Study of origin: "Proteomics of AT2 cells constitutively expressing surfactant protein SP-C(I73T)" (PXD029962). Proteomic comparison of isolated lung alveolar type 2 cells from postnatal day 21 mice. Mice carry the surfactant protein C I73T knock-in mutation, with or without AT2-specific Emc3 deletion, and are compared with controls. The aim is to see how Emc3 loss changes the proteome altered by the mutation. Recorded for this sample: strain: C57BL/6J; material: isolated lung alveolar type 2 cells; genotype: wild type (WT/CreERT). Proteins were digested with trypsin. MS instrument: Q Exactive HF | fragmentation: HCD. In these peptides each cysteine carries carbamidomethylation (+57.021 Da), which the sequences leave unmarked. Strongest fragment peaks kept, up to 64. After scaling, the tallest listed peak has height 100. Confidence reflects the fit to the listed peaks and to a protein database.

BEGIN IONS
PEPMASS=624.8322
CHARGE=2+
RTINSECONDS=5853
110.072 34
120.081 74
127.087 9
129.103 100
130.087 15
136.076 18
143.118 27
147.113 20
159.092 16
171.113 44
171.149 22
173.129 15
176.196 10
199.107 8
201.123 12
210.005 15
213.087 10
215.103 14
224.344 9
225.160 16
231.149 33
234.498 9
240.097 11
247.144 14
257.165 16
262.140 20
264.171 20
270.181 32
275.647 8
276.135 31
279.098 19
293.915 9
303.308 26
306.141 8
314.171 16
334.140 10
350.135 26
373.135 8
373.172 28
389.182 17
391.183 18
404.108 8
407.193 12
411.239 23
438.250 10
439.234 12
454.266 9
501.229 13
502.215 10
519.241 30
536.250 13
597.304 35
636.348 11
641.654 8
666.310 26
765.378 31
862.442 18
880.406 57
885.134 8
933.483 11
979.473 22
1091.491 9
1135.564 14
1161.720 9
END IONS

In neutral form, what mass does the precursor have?
The calculation (m/z − 1.00728) × 2 returns 1247.650 Da.

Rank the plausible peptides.
1) LGVVDVFQEDK	firm, 99%

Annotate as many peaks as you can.
y1 at 147.113, y2 at 262.140, y3 at 391.183, y4 at 519.241, y5 at 666.310, y6 at 765.378, y7 at 880.406, y8 at 979.473, y10 at 1135.564, b2 at 171.113, b3 at 270.181, y1-H2O at 129.103, y1-NH3 at 130.087, y3-H2O at 373.172, y4-H2O at 501.229, y4-NH3 at 502.215, a2 at 143.118, internal VVD at 314.171, internal QED at 373.135, imm F at 120.081